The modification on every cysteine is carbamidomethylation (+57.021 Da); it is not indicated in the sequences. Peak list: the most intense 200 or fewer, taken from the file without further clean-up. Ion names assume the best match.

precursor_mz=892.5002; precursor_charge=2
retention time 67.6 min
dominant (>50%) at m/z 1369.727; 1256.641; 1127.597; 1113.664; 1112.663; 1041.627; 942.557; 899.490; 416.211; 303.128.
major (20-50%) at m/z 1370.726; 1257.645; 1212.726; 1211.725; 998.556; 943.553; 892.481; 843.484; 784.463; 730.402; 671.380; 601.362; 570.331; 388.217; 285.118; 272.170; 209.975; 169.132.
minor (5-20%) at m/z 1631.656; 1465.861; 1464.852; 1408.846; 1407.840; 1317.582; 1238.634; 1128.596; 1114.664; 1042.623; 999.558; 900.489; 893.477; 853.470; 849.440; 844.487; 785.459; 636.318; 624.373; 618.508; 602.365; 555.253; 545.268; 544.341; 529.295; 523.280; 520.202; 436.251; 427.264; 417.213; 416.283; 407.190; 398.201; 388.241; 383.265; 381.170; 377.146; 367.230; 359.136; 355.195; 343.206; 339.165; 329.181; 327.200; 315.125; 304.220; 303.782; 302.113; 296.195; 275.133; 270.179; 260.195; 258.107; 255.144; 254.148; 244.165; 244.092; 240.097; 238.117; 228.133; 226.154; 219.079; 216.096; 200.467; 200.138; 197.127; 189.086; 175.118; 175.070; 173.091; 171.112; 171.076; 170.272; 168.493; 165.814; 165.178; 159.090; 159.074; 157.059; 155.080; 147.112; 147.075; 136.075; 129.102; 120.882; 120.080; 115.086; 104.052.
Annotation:
147.112: y1
260.195: y2
416.283: y4
544.341: y5
601.362: y6
730.402: y7
843.484: y8
942.557: y9
1041.627: y10
1112.663: y11
1211.725: y12
1407.840: y14
1464.852: y15
219.079: b2
377.146: b4
129.102: y1-18
302.113: b3-18
359.136: b4-18
555.253: b6-18
254.148: int GPV
270.179: int VVA
296.195: int PVV
315.125: int EGQ
355.195: int TGPV
367.230: int PVVA
383.265: int AVVL
104.052: imm M
602.365: y6 M+1
844.487: y8 M+1
943.553: y9 M+1
1042.623: y10 M+1
1113.664: y11 M+1
1114.664: y11 M+2
1212.726: y12 M+1
1408.846: y14 M+1
1465.861: y15 M+1
Rank 1: MSTGPVVAVVLEGQGVIK (very high, 99%)
Mods: none
Elemental formula: C79H138N20O24S
Matched intensity: 34%
Backbone bonds with an ion: 14 of 17
Protein match: Nucleoside diphosphate kinase (LOC116296968, A0A6P8I8H1)
Location: 69-86
Observed mass: 1782.986 Da
Stretches of unproven order: M1-S2, P5-V6, G15-V16

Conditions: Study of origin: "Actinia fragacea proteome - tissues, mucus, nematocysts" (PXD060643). Source species: Actinia fragacea. Recorded for this sample: extract: SDT buffer protein extract, trypsin digest. For digestion, trypsin was used. The measurements used Q Exactive HF as the mass spectrometer and HCD for fragmentation.